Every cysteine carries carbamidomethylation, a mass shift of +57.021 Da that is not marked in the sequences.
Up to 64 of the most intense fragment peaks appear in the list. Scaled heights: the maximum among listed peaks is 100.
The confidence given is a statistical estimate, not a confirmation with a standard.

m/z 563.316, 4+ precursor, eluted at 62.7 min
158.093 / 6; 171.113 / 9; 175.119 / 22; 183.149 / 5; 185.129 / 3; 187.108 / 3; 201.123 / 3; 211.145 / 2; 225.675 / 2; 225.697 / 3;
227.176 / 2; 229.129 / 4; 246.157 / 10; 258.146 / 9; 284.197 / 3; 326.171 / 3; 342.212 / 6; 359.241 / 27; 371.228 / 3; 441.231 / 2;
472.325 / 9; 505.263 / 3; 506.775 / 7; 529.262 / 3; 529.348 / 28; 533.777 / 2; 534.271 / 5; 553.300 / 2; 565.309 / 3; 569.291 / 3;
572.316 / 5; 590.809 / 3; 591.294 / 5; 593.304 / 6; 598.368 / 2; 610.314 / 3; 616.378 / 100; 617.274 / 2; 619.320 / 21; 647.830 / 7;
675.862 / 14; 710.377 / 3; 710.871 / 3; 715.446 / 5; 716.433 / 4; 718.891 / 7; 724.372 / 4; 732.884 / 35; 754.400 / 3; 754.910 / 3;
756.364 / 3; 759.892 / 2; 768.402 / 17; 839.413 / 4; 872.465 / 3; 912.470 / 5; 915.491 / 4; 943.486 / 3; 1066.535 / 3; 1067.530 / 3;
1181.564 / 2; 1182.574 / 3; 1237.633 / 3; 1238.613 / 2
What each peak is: {"175.119": "y(1) +R", "246.157": "y(2) +A", "359.241": "y(3) +L", "472.325": "y(4) +I", "529.348": "y(5) +G", "616.378": "y(6) +S", "715.446": "y(7) +V", "171.113": "b(2) +GL", "284.197": "b(3) +L", "593.304": "b(6) +DGH", "756.364": "b(7) +Y", "912.470": "b(8) +R", "505.263": "b(9)++ +P", "1237.633": "b(11) +LD", "619.320": "b(11)++", "675.862": "b(12)++ +L", "732.884": "b(13)++ +N", "768.402": "b(14)++ +A", "158.093": "y(1)-NH3", "229.129": "y(2)-NH3", "342.212": "y(3)-NH3", "598.368": "y(6)-H2O", "610.314": "b(11)-H2O++", "724.372": "b(13)-NH3++", "759.892": "b(14)-NH3++", "565.309": "a(6)", "183.149": "internal PL-CO", "185.129": "internal LA", "187.108": "internal VS", "211.145": "internal PL", "227.176": "internal LL", "258.146": "internal AVS", "326.171": "internal PLD", "371.228": "internal SGIL", "553.300": "internal PLDLN"}
Ranked matches:
1. GLLDGHYRPLDLNAVSGILAR | 99%
Modified residues: none | Molecular formula: C100H164N30O29 | Calculated monoisotopic mass: 2249.2280 Da | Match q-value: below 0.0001 | Source protein: ATP-dependent 6-phosphofructokinase (pfkA, A0ABY6IBV3) | Protein positions: 43-63 | Protein's organism: Streptomyces peucetius | Neutral mass: 2249.235 Da | Residues whose order the peaks leave open: G1-L2, D4-H6, L10-D11

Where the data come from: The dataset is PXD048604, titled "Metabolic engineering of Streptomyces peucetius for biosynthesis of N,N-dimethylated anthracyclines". organism=Streptomyces peucetius subsp. caesius. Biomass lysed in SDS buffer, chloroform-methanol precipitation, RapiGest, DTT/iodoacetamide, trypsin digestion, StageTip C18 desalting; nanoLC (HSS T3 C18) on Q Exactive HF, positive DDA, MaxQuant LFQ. Proteolysis was carried out with trypsin. How were the spectra acquired? On Q Exactive HF, using HCD.